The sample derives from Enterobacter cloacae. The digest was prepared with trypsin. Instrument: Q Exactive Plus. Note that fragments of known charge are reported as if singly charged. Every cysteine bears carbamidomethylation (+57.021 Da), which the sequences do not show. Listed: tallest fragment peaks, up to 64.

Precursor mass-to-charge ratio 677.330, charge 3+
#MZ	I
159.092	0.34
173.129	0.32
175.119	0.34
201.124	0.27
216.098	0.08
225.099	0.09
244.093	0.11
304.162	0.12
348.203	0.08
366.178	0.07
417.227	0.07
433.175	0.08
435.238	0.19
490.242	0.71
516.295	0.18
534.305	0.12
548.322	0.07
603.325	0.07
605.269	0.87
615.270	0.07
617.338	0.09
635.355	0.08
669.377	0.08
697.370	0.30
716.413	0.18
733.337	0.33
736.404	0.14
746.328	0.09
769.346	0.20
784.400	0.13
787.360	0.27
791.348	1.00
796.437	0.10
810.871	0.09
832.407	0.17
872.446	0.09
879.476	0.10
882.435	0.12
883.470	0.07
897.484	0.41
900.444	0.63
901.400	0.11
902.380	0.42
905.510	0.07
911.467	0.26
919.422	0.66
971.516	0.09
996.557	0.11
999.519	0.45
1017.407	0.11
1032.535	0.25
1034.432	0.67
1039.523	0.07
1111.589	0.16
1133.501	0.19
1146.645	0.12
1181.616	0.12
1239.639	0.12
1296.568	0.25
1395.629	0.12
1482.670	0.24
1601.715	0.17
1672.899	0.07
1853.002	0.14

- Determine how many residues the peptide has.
  A total of 16 residues.

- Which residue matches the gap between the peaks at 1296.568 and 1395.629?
  Here the gap is 99.061, a match for valine (V) with its residue mass of 99.068.

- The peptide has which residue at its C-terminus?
  That is arginine (R).

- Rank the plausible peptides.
  LSPIHSVYVDQWDWER
Reliability: 98%

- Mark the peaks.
  * 175.119 = y1
* 304.162 = y2
* 490.242 = y3
* 605.269 = y4
* 791.348 = y5
* 1034.432 = y7
* 1133.501 = y8
* 1296.568 = y9
* 1395.629 = y10
* 1482.670 = y11
* 201.124 = b2
* 548.322 = b5
* 635.355 = b6
* 897.484 = b8
* 996.557 = b9
* 1111.589 = b10
* 1239.639 = b11
* 901.400 = y6-18
* 902.380 = y6-17
* 1017.407 = y7-17
* 1601.715 = y12-18
* 617.338 = b6-18
* 716.413 = b7-18
* 879.476 = b8-18
* 173.129 = a2
* 216.098 = internal DQ-28
* 225.099 = internal HS
* 244.093 = internal DQ
* 348.203 = internal PIH
* 435.238 = internal SPIH
* 534.305 = internal PIHSV
* 697.370 = internal PIHSVY
* 159.092 = W immonium

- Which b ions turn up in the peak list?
  b2, b5, b6, b8, b9, b10 and b11.

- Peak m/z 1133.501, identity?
  That's y8 at m/z 1133.501, in other words the last 8 residues (VDQWDWER), charge 1+.

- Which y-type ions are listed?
  y1, y2, y3, y4, y5, y7, y8, y9, y10 and y11.

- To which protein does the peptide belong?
  Aspartate--ammonia ligase (asnA, A0AB37VLY0), residues 106 to 121.